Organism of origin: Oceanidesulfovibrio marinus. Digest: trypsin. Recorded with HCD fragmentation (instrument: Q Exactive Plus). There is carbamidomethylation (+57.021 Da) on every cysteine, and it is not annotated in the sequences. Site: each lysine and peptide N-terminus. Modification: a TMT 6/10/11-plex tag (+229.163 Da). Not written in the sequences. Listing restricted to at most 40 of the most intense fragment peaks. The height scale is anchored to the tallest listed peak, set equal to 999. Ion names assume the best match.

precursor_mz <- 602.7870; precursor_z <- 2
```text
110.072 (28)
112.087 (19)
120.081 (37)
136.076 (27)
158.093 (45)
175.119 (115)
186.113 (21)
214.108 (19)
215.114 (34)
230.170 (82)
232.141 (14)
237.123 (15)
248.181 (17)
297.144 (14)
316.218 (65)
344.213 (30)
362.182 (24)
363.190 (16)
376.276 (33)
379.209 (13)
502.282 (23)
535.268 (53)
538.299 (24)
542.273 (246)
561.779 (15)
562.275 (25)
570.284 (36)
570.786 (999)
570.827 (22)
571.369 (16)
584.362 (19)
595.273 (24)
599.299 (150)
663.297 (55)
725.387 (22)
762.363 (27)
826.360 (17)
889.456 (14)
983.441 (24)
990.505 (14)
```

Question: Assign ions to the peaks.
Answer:
p-CH4SO²⁺: 570.786
y4: 542.273
b4-CH4SO: 599.299
y1: 175.119
cleaved tag: 230.170
a1: 316.218
b4: 663.297
y1-NH3: 158.093
F immonium: 120.081
y2-NH3: 215.114
b1: 344.213
Y immonium: 136.076
b5-CH4SO: 762.363
y3-NH3: 362.182
R-NH3 immonium: 112.087
b5: 826.360
y2: 232.141
y3: 379.209

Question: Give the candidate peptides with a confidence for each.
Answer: NM[+15.9949]GN[+0.9840]YFGR, probability 98%